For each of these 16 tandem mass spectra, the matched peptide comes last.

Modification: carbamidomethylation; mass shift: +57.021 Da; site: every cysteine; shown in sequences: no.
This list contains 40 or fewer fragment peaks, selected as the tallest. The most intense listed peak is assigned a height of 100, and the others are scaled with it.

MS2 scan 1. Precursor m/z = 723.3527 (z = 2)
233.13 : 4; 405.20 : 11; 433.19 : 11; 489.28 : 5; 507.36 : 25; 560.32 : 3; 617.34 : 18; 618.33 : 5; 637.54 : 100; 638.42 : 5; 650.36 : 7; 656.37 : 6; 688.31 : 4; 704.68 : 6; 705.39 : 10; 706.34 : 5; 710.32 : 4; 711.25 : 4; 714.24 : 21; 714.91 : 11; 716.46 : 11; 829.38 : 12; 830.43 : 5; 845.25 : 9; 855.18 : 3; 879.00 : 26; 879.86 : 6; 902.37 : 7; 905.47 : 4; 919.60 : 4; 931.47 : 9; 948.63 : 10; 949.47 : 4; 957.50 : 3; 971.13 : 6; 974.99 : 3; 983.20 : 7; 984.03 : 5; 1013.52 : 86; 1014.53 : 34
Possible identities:
- GDPYPAEVGATVNR, probability 99%
Ion assignments: 405.20 -> a4+ | 433.19 -> b4+ | 489.28 -> y4+ | 507.36 -> y10++ | 560.32 -> y5+ | 617.34 -> y6+ | 618.33 -> y6+ isotope | 637.54 -> y12++ | 714.24 -> prec-H2O++ | 716.46 -> y7+ | 829.38 -> b8+ | 830.43 -> b8+ isotope | 957.50 -> b10+ | 1013.52 -> y10+ | 1014.53 -> y10+ isotope

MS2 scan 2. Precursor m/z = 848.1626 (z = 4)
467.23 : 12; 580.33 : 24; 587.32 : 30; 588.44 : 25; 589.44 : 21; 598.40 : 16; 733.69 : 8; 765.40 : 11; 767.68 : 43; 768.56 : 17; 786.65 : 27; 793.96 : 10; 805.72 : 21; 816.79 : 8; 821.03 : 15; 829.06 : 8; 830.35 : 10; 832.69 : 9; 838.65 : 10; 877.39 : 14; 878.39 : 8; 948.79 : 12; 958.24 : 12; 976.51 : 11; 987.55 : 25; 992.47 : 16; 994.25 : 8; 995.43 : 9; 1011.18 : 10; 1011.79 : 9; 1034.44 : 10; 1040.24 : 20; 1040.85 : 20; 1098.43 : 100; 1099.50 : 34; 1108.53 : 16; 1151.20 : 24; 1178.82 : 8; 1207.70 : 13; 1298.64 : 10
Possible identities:
- KMGNVTIVQKGEDDIISDGDNALVCTAEGSPR, probability 90%
Ion assignments: 767.68 -> b22+++ | 838.65 -> b24+++ | 877.39 -> y8+ | 878.39 -> y8+ isotope | 976.51 -> y9+ | 995.43 -> y19++ | 1151.20 -> b22++ | 1207.70 -> b23++

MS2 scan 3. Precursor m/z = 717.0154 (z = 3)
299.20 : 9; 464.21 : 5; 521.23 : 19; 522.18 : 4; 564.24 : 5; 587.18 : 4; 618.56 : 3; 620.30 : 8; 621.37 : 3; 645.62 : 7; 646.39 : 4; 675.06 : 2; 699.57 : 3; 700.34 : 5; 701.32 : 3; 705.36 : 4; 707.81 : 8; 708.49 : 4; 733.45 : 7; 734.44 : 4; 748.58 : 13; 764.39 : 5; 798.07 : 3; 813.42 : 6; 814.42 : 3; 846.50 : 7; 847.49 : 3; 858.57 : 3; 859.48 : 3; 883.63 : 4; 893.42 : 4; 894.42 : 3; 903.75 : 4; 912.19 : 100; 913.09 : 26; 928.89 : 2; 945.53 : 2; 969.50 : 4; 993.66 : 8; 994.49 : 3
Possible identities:
- YYGGNVFIDKVESLCQTR, probability 99%
Ion assignments: 299.20 -> a2+ | 564.24 -> y4+ | 618.56 -> y10++ | 620.30 -> b11-NH3++ or b11-H2O++ | 675.06 -> y11++ | 748.58 -> y12++ | 764.39 -> y6+ | 798.07 -> y13++ | 883.63 -> y15++ | 893.42 -> y7+ | 894.42 -> y7+ isotope | 912.19 -> y16++ | 993.66 -> y17++

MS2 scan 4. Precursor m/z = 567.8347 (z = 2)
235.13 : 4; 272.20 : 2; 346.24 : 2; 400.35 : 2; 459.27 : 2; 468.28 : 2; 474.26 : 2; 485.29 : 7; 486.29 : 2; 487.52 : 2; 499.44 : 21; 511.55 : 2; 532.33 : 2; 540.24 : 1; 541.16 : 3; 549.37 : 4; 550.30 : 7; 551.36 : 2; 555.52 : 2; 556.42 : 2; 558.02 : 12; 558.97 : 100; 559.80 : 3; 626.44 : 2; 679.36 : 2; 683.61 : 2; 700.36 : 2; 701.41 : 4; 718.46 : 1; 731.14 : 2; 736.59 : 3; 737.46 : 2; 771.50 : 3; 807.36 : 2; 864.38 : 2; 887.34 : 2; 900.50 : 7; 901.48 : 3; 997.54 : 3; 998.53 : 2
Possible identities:
- HPEASLLLVR, probability 90%
Ion assignments: 235.13 -> b2+ | 499.44 -> y9++ | 558.97 -> prec-H2O++ | 771.50 -> y7+ | 900.50 -> y8+ | 901.48 -> y8+ isotope | 997.54 -> y9+ | 998.53 -> y9+ isotope

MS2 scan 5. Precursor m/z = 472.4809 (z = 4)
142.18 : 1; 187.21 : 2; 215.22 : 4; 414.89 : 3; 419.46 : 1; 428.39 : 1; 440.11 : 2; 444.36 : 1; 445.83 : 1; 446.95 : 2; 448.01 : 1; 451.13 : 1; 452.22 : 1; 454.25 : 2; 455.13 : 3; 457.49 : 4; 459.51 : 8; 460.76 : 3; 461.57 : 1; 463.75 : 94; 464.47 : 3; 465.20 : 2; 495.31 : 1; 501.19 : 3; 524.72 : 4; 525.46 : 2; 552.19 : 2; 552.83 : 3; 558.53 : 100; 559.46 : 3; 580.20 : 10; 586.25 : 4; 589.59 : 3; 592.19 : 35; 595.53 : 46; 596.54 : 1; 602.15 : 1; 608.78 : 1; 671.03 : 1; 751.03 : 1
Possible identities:
- LTTACHDNLQQDTNKK, probability 90%
Ion assignments: 187.21 -> a2+ | 215.22 -> b2+ | 457.49 -> b8++ | 524.72 -> y13+++ | 558.53 -> y14+++ | 592.19 -> y15+++

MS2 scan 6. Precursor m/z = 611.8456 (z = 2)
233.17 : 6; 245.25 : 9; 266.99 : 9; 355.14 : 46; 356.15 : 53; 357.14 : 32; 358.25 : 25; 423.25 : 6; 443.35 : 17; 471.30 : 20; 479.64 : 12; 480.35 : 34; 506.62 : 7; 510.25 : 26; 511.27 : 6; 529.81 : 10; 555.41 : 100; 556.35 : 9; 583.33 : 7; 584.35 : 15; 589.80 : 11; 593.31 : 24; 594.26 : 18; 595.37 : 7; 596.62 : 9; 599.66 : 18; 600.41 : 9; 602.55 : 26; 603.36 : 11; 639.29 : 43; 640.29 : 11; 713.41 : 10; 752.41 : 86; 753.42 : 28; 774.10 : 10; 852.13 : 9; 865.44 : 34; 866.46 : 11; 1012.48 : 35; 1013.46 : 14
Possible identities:
- LPFILESFTR, probability 99%
Ion assignments: 423.25 -> y3+ | 443.35 -> a4+ | 471.30 -> b4+ | 506.62 -> y8++ | 510.25 -> y4+ | 511.27 -> y4+ isotope | 555.41 -> y9++ | 584.35 -> b5+ | 639.29 -> y5+ | 640.29 -> y5+ isotope | 713.41 -> b6+ | 752.41 -> y6+ | 753.42 -> y6+ isotope | 865.44 -> y7+ | 866.46 -> y7+ isotope | 1012.48 -> y8+ | 1013.46 -> y8+ isotope

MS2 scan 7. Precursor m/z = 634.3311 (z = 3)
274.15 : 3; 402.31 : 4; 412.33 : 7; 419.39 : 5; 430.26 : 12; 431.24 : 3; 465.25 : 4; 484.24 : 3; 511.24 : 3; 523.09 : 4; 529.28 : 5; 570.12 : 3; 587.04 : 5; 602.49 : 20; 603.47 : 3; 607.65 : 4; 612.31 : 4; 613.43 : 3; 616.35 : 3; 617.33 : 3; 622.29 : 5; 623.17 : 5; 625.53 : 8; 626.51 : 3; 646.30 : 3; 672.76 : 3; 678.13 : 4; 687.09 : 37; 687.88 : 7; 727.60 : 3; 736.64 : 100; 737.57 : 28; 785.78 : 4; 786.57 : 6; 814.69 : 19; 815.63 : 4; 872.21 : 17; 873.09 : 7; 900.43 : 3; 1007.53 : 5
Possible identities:
- TGDGVVTVQDLHGVYNVK, probability 99%
Ion assignments: 274.15 -> b3+ | 430.26 -> b5+ | 431.24 -> b5+ isotope | 511.24 -> b6-H2O+ | 529.28 -> b6+ | 587.04 -> y10++ | 602.49 -> a7+ or b12-H2O++ | 622.29 -> y5+ | 687.09 -> y12++ | 736.64 -> y13++ | 814.69 -> y15++ | 872.21 -> y16++ | 900.43 -> y17++

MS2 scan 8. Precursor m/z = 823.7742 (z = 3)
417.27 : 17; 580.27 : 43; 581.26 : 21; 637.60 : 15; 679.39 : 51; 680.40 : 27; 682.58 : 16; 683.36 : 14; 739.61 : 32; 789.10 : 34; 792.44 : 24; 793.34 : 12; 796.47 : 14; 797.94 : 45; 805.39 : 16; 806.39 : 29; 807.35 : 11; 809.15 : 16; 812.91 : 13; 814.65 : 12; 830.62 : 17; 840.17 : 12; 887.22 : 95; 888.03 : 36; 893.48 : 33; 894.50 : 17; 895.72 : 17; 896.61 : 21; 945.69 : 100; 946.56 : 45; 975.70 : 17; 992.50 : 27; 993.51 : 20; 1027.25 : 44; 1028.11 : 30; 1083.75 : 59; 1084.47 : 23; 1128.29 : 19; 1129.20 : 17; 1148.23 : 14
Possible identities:
- TLFSAAQLTAECAIVTLVYLER, probability 90%
Ion assignments: 417.27 -> y3+ | 580.27 -> y4+ | 581.26 -> y4+ isotope | 679.39 -> y5+ | 680.40 -> y5+ isotope | 739.61 -> b14++ | 789.10 -> b15++ | 792.44 -> y6+ | 793.34 -> y6+ isotope | 830.62 -> b16-H2O++ | 887.22 -> b17-H2O++ | 893.48 -> y7+ | 894.50 -> y7+ isotope | 945.69 -> b18++ | 975.70 -> y17++ | 992.50 -> y8+ | 993.51 -> y8+ isotope | 1027.25 -> b19++ | 1083.75 -> b20++ | 1128.29 -> y20++ | 1148.23 -> b21++

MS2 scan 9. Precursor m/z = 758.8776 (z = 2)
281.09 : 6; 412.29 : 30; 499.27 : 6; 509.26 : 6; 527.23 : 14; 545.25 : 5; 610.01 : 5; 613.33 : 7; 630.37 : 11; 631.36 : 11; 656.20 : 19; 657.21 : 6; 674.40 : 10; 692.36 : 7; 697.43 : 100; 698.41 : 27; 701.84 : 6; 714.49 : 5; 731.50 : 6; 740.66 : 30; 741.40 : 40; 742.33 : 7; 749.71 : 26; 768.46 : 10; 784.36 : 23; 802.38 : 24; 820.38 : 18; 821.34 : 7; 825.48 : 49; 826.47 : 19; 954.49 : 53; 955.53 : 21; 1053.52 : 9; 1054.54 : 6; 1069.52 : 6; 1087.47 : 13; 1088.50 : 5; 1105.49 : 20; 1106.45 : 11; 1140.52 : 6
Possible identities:
- TSTSSVEGAPTSPPAK, probability 99%
Ion assignments: 412.29 -> y4+ | 499.27 -> y5+ | 527.23 -> y11++ | 545.25 -> b6-H2O+ | 674.40 -> b7-H2O+ | 692.36 -> b7+ | 697.43 -> y7+ | 698.41 -> y7+ isotope | 749.71 -> prec-H2O++ | 768.46 -> y8+ | 802.38 -> b9-H2O+ | 820.38 -> b9+ | 821.34 -> b9+ isotope | 825.48 -> y9+ | 826.47 -> y9+ isotope | 954.49 -> y10+ | 955.53 -> y10+ isotope | 1053.52 -> y11+ | 1054.54 -> y11+ isotope | 1087.47 -> b12-H2O+ | 1088.50 -> b12-H2O+ isotope | 1105.49 -> b12+ | 1106.45 -> b12+ isotope | 1140.52 -> y12+

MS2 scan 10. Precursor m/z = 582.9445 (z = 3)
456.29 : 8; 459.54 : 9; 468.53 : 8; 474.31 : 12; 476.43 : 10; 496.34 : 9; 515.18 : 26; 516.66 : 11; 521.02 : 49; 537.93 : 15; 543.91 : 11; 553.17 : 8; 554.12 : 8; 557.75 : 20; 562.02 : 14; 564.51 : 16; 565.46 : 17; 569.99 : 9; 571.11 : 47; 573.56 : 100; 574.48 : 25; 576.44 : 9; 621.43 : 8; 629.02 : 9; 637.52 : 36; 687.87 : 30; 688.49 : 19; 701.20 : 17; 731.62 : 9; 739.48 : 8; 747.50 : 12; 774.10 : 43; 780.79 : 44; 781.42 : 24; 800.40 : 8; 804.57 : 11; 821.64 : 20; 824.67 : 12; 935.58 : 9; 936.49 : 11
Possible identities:
- ADWTQINGQFNTSHK, probability 99%
Ion assignments: 456.29 -> b4-H2O+ | 474.31 -> b4+ | 516.66 -> y9++ | 521.02 -> y13+++ | 573.56 -> y10++ | 637.52 -> y11++ | 687.87 -> y12++ | 780.79 -> y13++

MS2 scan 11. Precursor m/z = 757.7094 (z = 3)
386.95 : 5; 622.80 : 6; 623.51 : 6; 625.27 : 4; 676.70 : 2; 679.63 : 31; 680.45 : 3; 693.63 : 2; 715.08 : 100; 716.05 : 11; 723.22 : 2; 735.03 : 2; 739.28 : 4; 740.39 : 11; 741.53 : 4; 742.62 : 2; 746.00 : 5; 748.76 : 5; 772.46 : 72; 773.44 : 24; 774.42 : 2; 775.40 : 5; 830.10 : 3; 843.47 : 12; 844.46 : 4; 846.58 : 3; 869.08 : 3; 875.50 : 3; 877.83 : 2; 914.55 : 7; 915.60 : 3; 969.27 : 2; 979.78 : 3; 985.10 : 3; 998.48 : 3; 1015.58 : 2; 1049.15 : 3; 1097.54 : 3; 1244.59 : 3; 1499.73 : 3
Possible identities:
- NAEYM[+15.9949]PYIVFLAAPSADVQR, probability 90%
Ion assignments: 386.95 -> y7++ | 622.80 -> b10++ | 625.27 -> b5+ | 679.63 -> b11++ | 715.08 -> b12++ | 772.46 -> y7+ | 773.44 -> y7+ isotope | 775.40 -> y14++ | 843.47 -> y8+ | 844.46 -> y8+ isotope | 869.08 -> b16-H2O++ | 914.55 -> y9+ | 915.60 -> y9+ isotope | 985.10 -> b18++ | 998.48 -> b8+ | 1049.15 -> b19++ | 1097.54 -> b9+ | 1244.59 -> b10+ | 1499.73 -> b13+

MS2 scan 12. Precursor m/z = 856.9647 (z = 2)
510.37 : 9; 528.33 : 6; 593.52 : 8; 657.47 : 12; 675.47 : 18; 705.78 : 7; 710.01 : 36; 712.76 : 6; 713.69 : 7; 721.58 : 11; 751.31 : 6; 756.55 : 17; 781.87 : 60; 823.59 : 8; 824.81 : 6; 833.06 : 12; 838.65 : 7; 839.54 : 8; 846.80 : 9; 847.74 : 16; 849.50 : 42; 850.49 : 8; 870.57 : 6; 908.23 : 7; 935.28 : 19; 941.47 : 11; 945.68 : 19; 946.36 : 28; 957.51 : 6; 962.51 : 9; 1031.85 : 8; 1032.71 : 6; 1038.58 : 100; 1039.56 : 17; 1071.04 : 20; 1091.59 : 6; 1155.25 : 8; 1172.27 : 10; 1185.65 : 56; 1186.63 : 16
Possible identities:
- LVDSIFPANPQDGLVK, probability 90%
Ion assignments: 510.37 -> b5-H2O+ | 528.33 -> b5+ | 593.52 -> y11++ | 657.47 -> b6-H2O+ | 675.47 -> b6+ | 756.55 -> y7+ | 870.57 -> y8+ | 941.47 -> y9+ | 957.51 -> b9+ | 1038.58 -> y10+ | 1039.56 -> y10+ isotope | 1185.65 -> y11+ | 1186.63 -> y11+ isotope

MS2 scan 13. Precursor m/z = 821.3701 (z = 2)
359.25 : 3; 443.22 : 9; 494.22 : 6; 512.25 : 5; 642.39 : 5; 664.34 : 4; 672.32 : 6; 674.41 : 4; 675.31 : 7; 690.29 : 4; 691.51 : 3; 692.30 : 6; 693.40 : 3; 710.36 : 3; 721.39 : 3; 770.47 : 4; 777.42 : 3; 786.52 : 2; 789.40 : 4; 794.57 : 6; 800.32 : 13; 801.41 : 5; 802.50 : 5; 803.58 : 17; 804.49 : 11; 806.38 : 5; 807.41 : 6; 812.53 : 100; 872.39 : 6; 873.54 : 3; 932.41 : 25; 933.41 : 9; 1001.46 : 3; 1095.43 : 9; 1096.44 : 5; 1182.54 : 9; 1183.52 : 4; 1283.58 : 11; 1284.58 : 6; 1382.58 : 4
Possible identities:
- QMVTSYNPGCQTQK, probability 99%
Ion assignments: 443.22 -> b4-NH3+ | 642.39 -> y11++ | 664.34 -> y5+ | 692.30 -> b6-H2O+ | 710.36 -> b6+ | 721.39 -> y6+ | 800.32 -> y7-H2O+ | 806.38 -> b7-H2O+ | 807.41 -> b7-NH3+ | 812.53 -> prec-H2O++ | 932.41 -> y8+ | 933.41 -> y8+ isotope | 1095.43 -> y9+ | 1096.44 -> y9+ isotope | 1182.54 -> y10+ | 1183.52 -> y10+ isotope | 1283.58 -> y11+ | 1284.58 -> y11+ isotope | 1382.58 -> y12+

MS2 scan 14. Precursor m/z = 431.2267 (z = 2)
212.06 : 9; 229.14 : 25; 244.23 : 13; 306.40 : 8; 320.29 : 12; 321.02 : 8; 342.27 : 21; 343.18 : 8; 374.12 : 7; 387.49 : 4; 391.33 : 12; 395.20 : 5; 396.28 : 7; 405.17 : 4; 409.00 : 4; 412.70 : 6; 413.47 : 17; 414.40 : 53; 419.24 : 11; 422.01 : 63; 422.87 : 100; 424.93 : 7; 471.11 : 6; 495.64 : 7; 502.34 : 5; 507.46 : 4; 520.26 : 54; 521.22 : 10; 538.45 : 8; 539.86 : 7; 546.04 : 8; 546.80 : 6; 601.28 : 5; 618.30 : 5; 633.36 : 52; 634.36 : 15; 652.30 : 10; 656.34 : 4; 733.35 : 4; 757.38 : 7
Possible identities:
- NNIEFPK, probability 99%
Ion assignments: 212.06 -> b2-NH3+ | 229.14 -> b2+ | 244.23 -> y2+ | 342.27 -> b3+ | 391.33 -> y3+ | 422.01 -> prec-H2O++ | 502.34 -> y4-H2O+ | 520.26 -> y4+ | 521.22 -> y4+ isotope | 601.28 -> b5-NH3+ | 618.30 -> b5+ | 633.36 -> y5+ | 634.36 -> y5+ isotope

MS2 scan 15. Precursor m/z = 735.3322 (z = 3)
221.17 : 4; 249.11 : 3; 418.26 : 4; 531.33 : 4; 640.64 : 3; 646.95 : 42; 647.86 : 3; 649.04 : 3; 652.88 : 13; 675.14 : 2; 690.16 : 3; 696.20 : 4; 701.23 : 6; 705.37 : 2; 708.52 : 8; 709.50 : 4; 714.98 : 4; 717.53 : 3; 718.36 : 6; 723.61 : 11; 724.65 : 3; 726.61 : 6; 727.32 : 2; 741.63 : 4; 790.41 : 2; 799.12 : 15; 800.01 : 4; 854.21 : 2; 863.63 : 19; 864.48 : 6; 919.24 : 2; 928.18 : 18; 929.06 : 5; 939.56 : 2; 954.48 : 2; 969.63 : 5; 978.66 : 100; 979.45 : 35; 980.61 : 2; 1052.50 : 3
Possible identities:
- TFTEEDWM[+15.9949]EPEKLNAYGK, probability 90%
Ion assignments: 221.17 -> a2+ | 249.11 -> b2+ | 646.95 -> y16-H2O+++ | 652.88 -> y16+++ | 705.37 -> b6-H2O+ | 741.63 -> y12++ | 799.12 -> y13++ | 863.63 -> y14++ | 928.18 -> y15++ | 978.66 -> y16++

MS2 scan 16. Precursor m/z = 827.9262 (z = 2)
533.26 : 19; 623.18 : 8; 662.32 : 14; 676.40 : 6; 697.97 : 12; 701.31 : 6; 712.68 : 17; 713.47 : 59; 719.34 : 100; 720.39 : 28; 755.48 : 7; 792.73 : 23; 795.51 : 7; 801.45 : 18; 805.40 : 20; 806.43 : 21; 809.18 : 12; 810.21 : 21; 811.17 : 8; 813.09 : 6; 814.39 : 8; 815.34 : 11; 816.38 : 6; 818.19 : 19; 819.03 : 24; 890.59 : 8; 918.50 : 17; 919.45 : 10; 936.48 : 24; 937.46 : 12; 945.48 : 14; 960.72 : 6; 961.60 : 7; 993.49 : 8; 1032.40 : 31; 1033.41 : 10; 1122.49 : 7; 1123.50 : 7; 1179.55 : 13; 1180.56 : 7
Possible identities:
- FLSQFSLIGETQER, probability 99%
Ion assignments: 533.26 -> y4+ | 623.18 -> b5+ | 662.32 -> y5+ | 697.97 -> y12++ | 701.31 -> y6-H2O+ | 719.34 -> y6+ | 720.39 -> y6+ isotope | 795.51 -> a7+ | 805.40 -> b7-H2O+ | 806.43 -> b7-NH3+ | 814.39 -> y7-H2O+ | 815.34 -> y7-NH3+ | 816.38 -> y7-NH3+ isotope | 819.03 -> prec-H2O++ | 918.50 -> b8-H2O+ | 936.48 -> b8+ | 937.46 -> b8+ isotope | 945.48 -> y8+ | 993.49 -> b9+ | 1032.40 -> y9+ | 1033.41 -> y9+ isotope | 1122.49 -> b10+ | 1179.55 -> y10+ | 1180.56 -> y10+ isotope

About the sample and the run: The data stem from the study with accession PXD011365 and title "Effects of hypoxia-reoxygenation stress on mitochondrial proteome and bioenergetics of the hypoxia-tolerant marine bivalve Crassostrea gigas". Material from Magallana gigas was analysed. Recorded for this sample: material: gill mitochondria; extract: phosphoprotein-enriched mitochondrial proteins. The digesting enzyme was trypsin. Fragment m/z values are accurate only to about 0.5.